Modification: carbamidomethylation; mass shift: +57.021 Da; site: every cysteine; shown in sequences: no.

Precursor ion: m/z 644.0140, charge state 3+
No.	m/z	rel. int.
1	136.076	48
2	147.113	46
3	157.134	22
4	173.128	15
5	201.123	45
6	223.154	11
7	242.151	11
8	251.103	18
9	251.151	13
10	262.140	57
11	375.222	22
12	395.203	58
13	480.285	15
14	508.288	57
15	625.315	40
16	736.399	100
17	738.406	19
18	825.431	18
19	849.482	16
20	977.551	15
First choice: SGIHIIDLQQSLSYIDK
Certainty: high
Mods: none; Chemical formula: C86H140N22O28; Calculated monoisotopic mass: 1929.0207 Da; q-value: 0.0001; Stretches of unproven order: S1-H4, I6-D7, S13-Y14
Fragment matches: 136.076 = immonium Y, 147.113 = y1+, 173.128 = internal SL-CO, 201.123 = internal SL, 223.154 = internal IH-CO, 242.151 = internal LQ, 251.103 = internal SY, 251.151 = internal IH, 262.140 = y2+, 375.222 = y3+, 395.203 = b4+, 508.288 = b5+, 625.315 = y5+, 736.399 = b7+, 738.406 = y6+, 825.431 = y7+, 849.482 = b8+, 977.551 = b9+

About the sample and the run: Organism(s): Microbacterium sp. LEw-1055. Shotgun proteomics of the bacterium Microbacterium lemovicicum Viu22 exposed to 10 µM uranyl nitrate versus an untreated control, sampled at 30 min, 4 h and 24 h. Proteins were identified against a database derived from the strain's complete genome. Experimental condition: strain: Viu22. Cleaved with trypsin. Acquired on Q Exactive HF.